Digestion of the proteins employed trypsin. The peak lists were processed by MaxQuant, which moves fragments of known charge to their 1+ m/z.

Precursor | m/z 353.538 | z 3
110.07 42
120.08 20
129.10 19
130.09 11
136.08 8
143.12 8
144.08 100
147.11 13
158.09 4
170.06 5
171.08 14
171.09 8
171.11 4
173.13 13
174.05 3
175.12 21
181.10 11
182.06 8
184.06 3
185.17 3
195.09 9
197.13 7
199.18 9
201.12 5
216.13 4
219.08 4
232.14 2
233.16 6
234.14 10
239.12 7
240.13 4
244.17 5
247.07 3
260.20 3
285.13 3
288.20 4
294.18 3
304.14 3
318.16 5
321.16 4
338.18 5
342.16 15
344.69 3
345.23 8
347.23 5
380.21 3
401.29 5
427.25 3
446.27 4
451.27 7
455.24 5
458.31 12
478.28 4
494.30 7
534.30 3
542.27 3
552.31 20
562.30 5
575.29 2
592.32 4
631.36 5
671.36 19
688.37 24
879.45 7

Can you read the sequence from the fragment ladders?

Since the precursor at m/z 353.538 has charge 3+, its neutral mass is 1057.592 Da.

Stepping through the y ions from the C-terminus, beginning from water plus a proton (19.018):
y1 147.11: +128.09 = K
y2 234.14: +87.03 = S
y3 347.23: +113.09 = L/I
y4 494.30: +147.07 = F
y5 631.36: +137.06 = H
y6 688.37: +57.01 = G
Mass difference, last y ion to MH+: 370.23 = an unread stretch

These singly charged ions give only part of the sequence: <370.23>GHFLSK. Each L may be isoleucine.

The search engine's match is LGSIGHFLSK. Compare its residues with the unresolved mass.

- LGSI: calculated 370.222, observed 370.23
Total: 1057.592 Da calculated, 1057.592 Da from the precursor.

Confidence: 99%
Fragment assignments: 110.07 H immonium; 120.08 F immonium; 129.10 y1-H2O; 130.09 y1-NH3; 143.12 a2; 147.11 y1; 171.11 b2; 216.13 y2-H2O; 234.14 y2; 240.13 b3-H2O; 342.16 internal GHF; 344.69 y6 2+; 347.23 y3; 455.24 internal IGHF; 494.30 y4; 631.36 y5; 688.37 y6